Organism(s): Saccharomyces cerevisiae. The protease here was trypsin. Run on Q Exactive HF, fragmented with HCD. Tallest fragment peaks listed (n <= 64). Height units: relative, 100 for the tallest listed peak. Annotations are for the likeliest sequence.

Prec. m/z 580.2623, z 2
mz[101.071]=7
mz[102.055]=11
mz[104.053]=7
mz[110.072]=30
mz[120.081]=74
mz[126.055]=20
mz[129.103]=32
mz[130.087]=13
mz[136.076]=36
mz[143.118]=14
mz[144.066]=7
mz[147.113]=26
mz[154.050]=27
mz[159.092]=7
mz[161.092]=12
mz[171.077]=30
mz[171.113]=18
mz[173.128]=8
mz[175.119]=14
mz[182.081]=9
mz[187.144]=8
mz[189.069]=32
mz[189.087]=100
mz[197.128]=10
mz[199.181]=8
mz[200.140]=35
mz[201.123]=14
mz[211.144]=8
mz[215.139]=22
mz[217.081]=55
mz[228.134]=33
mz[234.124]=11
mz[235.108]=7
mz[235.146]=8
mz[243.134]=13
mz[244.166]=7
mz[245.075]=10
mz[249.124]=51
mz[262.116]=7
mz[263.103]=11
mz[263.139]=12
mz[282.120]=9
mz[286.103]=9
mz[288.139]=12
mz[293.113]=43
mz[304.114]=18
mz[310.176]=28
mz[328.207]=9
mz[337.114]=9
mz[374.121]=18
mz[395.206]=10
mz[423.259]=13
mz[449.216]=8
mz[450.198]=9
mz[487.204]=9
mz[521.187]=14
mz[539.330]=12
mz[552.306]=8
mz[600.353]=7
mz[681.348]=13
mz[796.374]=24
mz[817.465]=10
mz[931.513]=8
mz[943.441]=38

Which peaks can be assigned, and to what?
147.113: y1; 310.176: y2; 423.259: y3; 552.306: y4; 681.348: y5; 796.374: y6; 943.441: y7; 217.081: b2; 129.103: y1-H2O; 130.087: y1-NH3; 189.087: a2; 374.121: DEE internal; 487.204: DEEL internal; 521.187: EFDE internal; 102.055: E immonium; 120.081: F immonium; 136.076: Y immonium

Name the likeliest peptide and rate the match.
#1 SEFDEELYK (prob. 0.99)

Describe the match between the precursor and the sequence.
Compared with the calculated m/z (580.2613), the error amounts to +1.7 ppm.

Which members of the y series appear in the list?
y1, y2, y3, y4, y5, y6 and y7.

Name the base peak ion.
m/z 189.087 is a2: the first 2 residues (SE), charge 1+, minus CO.

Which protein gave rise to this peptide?
Serine--tRNA ligase, cytoplasmic (SES1, P07284), residues 225 to 233.